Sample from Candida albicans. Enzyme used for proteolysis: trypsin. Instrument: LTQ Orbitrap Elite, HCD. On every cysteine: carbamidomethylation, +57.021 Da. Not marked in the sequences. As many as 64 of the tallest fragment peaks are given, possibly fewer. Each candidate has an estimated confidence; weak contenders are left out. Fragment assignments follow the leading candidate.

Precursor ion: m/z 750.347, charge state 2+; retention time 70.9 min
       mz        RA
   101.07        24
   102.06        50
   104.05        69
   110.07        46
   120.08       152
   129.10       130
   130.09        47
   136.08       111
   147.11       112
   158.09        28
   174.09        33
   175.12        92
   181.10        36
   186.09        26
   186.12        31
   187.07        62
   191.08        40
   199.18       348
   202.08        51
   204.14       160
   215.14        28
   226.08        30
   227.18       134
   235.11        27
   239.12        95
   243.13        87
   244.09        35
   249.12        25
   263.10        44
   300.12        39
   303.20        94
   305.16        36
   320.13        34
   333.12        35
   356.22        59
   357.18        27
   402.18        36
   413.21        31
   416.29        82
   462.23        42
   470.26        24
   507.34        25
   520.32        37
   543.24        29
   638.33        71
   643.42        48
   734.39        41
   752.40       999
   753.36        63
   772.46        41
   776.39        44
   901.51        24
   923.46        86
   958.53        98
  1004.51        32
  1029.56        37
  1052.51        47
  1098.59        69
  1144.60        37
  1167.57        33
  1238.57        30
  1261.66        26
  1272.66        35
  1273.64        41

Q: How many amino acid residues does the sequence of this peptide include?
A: It contains 14 residues.

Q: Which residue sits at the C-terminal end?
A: The residue is lysine (K).

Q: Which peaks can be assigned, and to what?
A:
- y1 +K, 147.11
- y2 +G, 204.14
- y5 +NGS, 462.23
- y8 +SNI, 776.39
- y10 +DL, 1004.51
- y11 +Y, 1167.57
- b2 +NS, 202.08
- b3 +M, 333.12
- y1-H2O, 129.10
- y1-NH3, 130.09
- y2-H2O, 186.12
- a2, 174.09
- immonium M, 104.05
- immonium Y, 136.08

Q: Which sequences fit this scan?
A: NSMYDLSNINGSGK
Estimated confidence: very strong, 99%
Also possible: -
Probably co-isolated: IIENAGEEGAVIVGK (2+, m/z 749.91): b2 227.18, y3 303.20, b3 356.22, y4 416.29, b4 470.26, y7 643.42, y8 772.46, y9 901.51, y10 958.53, y11 1029.56, y13 1272.66